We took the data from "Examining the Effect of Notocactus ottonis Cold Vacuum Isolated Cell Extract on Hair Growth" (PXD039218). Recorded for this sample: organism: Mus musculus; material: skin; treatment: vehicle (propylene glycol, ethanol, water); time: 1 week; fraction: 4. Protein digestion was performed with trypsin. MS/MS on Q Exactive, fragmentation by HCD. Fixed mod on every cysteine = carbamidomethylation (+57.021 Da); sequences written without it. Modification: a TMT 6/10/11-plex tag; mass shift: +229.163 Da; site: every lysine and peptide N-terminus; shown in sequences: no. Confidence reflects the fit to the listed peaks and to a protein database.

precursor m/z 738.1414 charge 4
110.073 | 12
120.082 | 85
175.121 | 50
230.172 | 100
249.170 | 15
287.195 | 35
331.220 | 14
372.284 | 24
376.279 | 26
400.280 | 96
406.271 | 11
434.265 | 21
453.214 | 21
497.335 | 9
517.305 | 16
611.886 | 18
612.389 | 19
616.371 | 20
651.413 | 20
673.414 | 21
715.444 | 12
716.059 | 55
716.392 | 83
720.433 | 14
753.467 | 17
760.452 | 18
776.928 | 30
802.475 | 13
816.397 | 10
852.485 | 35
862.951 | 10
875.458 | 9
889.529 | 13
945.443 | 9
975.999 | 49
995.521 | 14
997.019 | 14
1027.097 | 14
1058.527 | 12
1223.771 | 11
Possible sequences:
1. GLPPGSNFPEGDHKIEYTVYDR [firm]
PTMs: only the fixed ones
Elemental formula: C128[13C]8H203N31[15N]2O40
Bond coverage: 13 of 21
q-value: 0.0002
Protein match: Sushi-repeat-containing protein SRPX (Srpx, Q9R0M3)
Measured neutral mass: 2948.536 Da
Order not fixed by the main ion series: P4-G5, S6-N7, P9-E10, G11-D12, H13-K14, Y17-V19, Y20-D21
Identified fragments:
110.073 | 12 "imm(H)"
120.082 | 85 "imm(F)"
175.121 | 50 "y_1"
230.172 | 100 "intact tag"
249.170 | 15 "?"
287.195 | 35 "b_1"
331.220 | 14 "?"
372.284 | 24 "a_2"
376.279 | 26 "?"
400.280 | 96 "b_2"
406.271 | 11 "?"
434.265 | 21 "?"
453.214 | 21 "y_3"
497.335 | 9 "b_3"
517.305 | 16 "?"
611.886 | 18 "?"
612.389 | 19 "?"
616.371 | 20 "?"
651.413 | 20 "b_5"
673.414 | 21 "?"
715.444 | 12 "?"
716.059 | 55 "?"
716.392 | 83 "?"
720.433 | 14 "b_6-18"
753.467 | 17 "?"
760.452 | 18 "?"
776.928 | 30 "y_10(2+)"
802.475 | 13 "?"
816.397 | 10 "y_6"
852.485 | 35 "b_7"
862.951 | 10 "y_12(2+)"
875.458 | 9 "?"
889.529 | 13 "?"
945.443 | 9 "y_7"
975.999 | 49 "y_14(2+)"
995.521 | 14 "?"
997.019 | 14 "?"
1027.097 | 14 "?"
1058.527 | 12 "y_8"
1223.771 | 11 "?"